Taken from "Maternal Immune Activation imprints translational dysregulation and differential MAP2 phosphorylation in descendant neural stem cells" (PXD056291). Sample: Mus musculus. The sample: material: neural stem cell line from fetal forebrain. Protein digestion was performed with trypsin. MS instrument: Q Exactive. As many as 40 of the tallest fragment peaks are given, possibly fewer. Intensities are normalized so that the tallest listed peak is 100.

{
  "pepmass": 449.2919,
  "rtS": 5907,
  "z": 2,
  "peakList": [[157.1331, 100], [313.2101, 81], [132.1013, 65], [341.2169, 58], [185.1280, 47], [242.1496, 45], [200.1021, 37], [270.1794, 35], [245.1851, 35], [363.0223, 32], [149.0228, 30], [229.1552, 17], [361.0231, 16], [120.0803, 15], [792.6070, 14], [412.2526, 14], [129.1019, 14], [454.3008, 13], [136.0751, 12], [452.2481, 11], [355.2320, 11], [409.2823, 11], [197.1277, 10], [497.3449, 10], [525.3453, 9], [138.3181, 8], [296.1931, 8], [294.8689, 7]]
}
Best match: ALGVLAQLI (prob. 99%)
Chemical formula: C42H76N10O11
Monoisotopic mass: 896.5695 Da
Explained intensity: 60%
Bond coverage: 6 of 8
Source protein: Citrate synthase, mitochondrial (Cs, Q9CZU6)
Position in protein: 429-437
Protein's organism: Mus musculus
Precursor neutral mass: 896.569 Da
Peptide ends: one end was not made by the enzyme
Order not fixed by the main ion series: A1-L2, A6-Q7
Marked peaks: y1 at 132.1013; y2 at 245.1851; b2 at 185.1280; b3 at 242.1496; b4 at 341.2169; b5 at 454.3008; y3-18 at 355.2320; a2 at 157.1331; AQ internal at 200.1021; LGV internal at 270.1794; VLAQ internal at 412.2526